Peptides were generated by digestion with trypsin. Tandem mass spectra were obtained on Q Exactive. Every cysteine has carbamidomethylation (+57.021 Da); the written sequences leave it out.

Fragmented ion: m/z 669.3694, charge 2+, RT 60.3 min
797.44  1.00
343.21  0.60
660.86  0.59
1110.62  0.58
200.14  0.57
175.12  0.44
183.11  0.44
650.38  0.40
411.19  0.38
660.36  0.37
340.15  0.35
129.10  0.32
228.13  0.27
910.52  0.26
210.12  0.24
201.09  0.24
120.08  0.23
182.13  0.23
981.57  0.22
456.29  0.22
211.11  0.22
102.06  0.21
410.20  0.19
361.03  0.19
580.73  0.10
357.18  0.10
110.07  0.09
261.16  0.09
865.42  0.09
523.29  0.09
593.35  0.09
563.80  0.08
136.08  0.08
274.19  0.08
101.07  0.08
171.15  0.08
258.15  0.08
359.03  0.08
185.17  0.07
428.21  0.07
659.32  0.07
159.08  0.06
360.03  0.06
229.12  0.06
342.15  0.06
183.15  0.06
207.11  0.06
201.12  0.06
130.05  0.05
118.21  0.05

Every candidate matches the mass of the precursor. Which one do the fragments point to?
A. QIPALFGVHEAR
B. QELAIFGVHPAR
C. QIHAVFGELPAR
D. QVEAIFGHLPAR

D fits best. Matching b and y ions: 1 for A, 2 for B, 3 for C and 12 for D.

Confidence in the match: secure
Peak labels:
m/z 175.12: y1 +R
m/z 343.21: y3 +PA
m/z 456.29: y4 +L
m/z 593.35: y5 +H
m/z 650.38: y6 +G
m/z 797.44: y7 +F
m/z 910.52: y8 +I
m/z 981.57: y9 +A
m/z 1110.62: y10 +E
m/z 228.13: b2 +QV
m/z 357.18: b3 +E
m/z 428.21: b4 +A
m/z 210.12: b2-18
m/z 211.11: b2-17
m/z 340.15: b3-17
m/z 410.20: b4-18
m/z 411.19: b4-17
m/z 523.29: b5-18
m/z 865.42: b8-17
m/z 101.07: a1
m/z 200.14: a2
m/z 660.36: precursor-18(2+)
m/z 660.86: precursor-17(2+)
m/z 201.09: internal-EA
m/z 201.12: internal-VE-28
m/z 229.12: internal-VE
m/z 261.16: internal-IF
m/z 102.06: imm(E)
m/z 110.07: imm(H)
m/z 120.08: imm(F)